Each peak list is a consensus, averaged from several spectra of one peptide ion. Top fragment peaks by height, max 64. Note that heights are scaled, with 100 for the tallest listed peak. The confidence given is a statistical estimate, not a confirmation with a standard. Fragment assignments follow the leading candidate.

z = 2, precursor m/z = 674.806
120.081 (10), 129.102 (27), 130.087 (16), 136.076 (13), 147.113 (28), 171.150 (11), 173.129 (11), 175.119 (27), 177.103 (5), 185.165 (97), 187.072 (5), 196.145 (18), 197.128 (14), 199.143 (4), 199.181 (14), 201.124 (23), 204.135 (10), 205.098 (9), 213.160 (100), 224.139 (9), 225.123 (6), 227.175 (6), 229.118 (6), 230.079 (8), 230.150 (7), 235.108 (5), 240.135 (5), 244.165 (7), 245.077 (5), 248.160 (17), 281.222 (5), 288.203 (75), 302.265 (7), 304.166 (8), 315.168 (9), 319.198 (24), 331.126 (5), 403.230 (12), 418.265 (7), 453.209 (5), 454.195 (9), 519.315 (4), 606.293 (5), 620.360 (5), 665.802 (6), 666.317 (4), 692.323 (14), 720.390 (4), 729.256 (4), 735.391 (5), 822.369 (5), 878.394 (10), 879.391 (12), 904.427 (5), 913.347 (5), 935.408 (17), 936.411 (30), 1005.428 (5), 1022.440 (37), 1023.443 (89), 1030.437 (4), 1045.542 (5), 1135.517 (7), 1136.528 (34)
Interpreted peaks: 147.113 is y1 +K, 248.160 is y2 +T, 319.198 is y3 +A, 418.265 is y4 +V, 519.315 is y5 +T, 620.360 is y6 +T, 735.391 is y7 +D, 225.123 is b2 +Q[Gln->pyro-Glu]L, 454.195 is b4 +ND, 729.256 is b6 +C[Carbamidomethyl]D, 129.102 is y1-H2O, 130.087 is y1-NH3, 230.150 is y2-H2O, 878.394 is y8-NH3, 913.347 is b8-H2O, 197.128 is a2, 665.802 is parent-H2O 2+, 879.391 is y8-NH3 M+1
Top hit: Q[Gln->pyro-Glu]LNDC[Carbamidomethyl]DTTVATK
Estimated confidence: 99%
Share of listed intensity explained: 20%
Bonds covered: 9 of 11
Order not shown by the fragments: Q1-L2, N3-D4

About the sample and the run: The sample comes from Escherichia coli. The fragments were produced by HCD.